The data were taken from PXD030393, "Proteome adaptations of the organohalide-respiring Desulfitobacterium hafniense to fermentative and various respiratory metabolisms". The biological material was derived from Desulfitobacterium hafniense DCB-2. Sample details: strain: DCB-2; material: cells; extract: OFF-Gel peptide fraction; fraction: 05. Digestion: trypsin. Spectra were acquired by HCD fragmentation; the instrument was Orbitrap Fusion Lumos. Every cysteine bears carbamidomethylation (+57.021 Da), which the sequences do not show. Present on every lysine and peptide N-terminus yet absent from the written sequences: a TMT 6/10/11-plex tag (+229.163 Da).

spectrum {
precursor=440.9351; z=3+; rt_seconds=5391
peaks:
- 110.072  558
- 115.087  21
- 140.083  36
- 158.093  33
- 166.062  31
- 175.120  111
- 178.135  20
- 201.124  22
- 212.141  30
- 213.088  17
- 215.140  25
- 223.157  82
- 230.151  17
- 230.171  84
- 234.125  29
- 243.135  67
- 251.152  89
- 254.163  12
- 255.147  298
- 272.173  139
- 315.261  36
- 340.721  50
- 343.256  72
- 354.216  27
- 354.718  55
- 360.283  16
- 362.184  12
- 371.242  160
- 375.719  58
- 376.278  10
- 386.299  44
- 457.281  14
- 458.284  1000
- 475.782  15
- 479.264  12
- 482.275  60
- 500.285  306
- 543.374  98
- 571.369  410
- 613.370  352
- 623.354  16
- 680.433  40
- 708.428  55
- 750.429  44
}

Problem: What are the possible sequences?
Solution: LDLHIEVPR
Confidence: firm
Competing matches: n/a

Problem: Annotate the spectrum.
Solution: 110.072 = immonium H, 158.093 = y1-NH3, 175.120 = y1, 215.140 = int IE-CO, 223.157 = int LH-CO, 230.171 = cleaved tag, 243.135 = int IE, 251.152 = int LH, 254.163 = y2-H2O, 255.147 = y2-NH3, 272.173 = y2, 315.261 = a1, 343.256 = b1, 354.216 = y3-NH3, 354.718 = b4^2+, 371.242 = y3, 375.719 = y6^2+, 458.284 = b2, 475.782 = b6^2+, 479.264 = int DLHI, 482.275 = y4-H2O, 500.285 = y4, 543.374 = a3, 571.369 = b3, 613.370 = y5, 680.433 = a4, 708.428 = b4, 750.429 = y6

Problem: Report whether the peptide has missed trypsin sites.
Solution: Zero.

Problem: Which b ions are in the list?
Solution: b1, b2, b3, b4 and b6.

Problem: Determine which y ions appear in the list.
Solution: y1, y2, y3, y4, y5 and y6.

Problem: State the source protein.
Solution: Mg chelatase, subunit ChlI (Dhaf_3733, B8FRI9), residues 385 to 393.